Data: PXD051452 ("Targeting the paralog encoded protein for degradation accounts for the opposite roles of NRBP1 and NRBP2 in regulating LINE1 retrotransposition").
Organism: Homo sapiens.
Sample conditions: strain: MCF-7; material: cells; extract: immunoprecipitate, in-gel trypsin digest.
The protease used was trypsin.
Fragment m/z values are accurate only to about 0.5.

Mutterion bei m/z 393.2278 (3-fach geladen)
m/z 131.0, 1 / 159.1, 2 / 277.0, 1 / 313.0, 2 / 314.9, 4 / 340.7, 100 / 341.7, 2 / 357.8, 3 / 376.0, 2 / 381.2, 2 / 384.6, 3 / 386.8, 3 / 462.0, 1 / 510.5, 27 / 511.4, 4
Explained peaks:
ion	m/z
y(5)^2+	340.7
First choice: (+26.02)-EVELQHIRK
Match confidence: very low
Other possibilities: (+26.02)-EVELQHLRK (very low)
The sequence fits with Ile and with Leu.